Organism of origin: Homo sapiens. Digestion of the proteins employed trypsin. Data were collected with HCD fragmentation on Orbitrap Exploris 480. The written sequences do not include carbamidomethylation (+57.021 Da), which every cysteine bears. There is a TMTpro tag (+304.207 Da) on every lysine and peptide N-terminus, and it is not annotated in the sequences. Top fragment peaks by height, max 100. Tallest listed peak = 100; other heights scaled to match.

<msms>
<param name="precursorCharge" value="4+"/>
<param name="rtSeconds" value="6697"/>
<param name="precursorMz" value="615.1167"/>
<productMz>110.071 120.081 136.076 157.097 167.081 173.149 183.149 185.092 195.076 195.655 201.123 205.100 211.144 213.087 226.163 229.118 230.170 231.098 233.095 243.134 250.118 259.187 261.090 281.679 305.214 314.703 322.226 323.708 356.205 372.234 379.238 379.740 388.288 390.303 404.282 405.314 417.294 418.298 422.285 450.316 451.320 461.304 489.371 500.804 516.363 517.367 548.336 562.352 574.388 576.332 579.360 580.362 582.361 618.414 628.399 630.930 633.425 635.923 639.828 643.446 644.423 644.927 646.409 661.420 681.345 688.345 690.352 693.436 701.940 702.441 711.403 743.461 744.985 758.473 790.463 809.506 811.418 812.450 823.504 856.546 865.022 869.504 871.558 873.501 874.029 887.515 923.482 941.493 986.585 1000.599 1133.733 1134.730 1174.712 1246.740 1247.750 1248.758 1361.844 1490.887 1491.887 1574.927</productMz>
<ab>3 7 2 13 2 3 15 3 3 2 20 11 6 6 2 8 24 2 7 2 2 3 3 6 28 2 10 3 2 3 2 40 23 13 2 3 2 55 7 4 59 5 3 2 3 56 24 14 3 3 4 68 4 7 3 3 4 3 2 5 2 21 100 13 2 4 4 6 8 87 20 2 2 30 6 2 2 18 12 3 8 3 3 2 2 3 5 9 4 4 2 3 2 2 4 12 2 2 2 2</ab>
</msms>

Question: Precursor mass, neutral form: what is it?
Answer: First m/z − 1.00728, then × 4: 2456.438 Da.

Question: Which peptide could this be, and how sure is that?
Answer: IVEPLKDIETMEK
Certainty: 0.99

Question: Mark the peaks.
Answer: 183.149 -> internal PL-CO; 201.123 -> internal VE-CO; 205.100 -> internal TM-CO; 211.144 -> internal PL; 213.087 -> internal ET-H2O; 226.163 -> y_1++; 229.118 -> internal VE; 231.098 -> internal ET; 233.095 -> internal TM; 243.134 -> internal IE; 261.090 -> internal ME; 281.679 -> y_2-H2O++; 305.214 -> whole tag; 356.205 -> y_3++; 390.303 -> a_1; 418.298 -> b_1; 451.320 -> y_1; 489.371 -> a_2; 517.367 -> b_2; 548.336 -> internal KD; 562.352 -> y_2-H2O; 580.362 -> y_2; 618.414 -> a_3; 628.399 -> b_3-H2O; 635.923 -> b_6-H2O++; 643.446 -> internal PLK; 644.927 -> b_6++; 646.409 -> b_3; 661.420 -> internal LKD; 693.436 -> b_7-H2O++; 702.441 -> b_7++; 711.403 -> y_3; 743.461 -> b_4; 758.473 -> internal PLKD; 790.463 -> internal KDIE; 812.450 -> y_4; 823.504 -> b_9++; 856.546 -> b_5; 865.022 -> b_10-H2O++; 871.558 -> internal PLKDI; 874.029 -> b_10++; 923.482 -> y_5-H2O; 941.493 -> y_5; 1000.599 -> internal PLKDIE

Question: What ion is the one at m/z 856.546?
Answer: At m/z 856.546 the ion is b_5, which denotes the first 5 residues (IVEPL), charge 1+.

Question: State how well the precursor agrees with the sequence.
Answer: Against the calculated m/z of 615.1168, the error is -0.2 ppm.

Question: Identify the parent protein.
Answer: Titin (TTN, Q8WZ42), residues 13663 to 13675.